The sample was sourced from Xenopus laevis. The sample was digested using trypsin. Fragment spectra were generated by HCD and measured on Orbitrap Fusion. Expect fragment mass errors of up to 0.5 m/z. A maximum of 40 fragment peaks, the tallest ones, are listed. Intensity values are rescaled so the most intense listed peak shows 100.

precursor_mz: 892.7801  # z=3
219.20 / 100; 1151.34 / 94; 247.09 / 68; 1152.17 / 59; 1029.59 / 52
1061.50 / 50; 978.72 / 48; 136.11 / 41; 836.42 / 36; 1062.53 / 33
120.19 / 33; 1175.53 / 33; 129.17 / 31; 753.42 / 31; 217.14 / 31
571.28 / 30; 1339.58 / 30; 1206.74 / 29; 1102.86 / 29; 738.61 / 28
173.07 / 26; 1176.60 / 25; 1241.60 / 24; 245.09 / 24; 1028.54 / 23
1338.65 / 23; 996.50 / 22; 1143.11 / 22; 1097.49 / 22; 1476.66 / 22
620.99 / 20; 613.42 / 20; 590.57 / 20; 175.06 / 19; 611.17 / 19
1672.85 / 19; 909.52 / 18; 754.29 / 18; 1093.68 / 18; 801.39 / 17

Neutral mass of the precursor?
2675.318 Da, the result of (m/z minus 1.00728) times 3.

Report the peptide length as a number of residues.
22 residues.

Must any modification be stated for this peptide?
Modifications to report: none.

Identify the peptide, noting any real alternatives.
VFEPFTGLNPVHYNPYTEPLWR
How sure: 99%
Could also be: none

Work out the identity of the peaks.
120.19 (Imm-F), 136.11 (Imm-Y), 175.06 (y1), 219.20 (a2), 247.09 (b2), 571.28 (y4), 738.61 (y11^2), 801.39 (y6), 836.42 (y13^2), 978.72 (y16^2), 1061.50 (y8), 1062.53 (y8+i), 1093.68 (y18-H2O^2 or b19-NH3^2), 1102.86 (y18^2), 1151.34 (y19^2), 1175.53 (y9), 1176.60 (y9+i), 1206.74 (y20-H2O^2), 1338.65 (y10 or b12)

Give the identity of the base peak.
You are looking at a2 at m/z 219.20, which corresponds to the first 2 residues (VF), charge 1+, minus CO.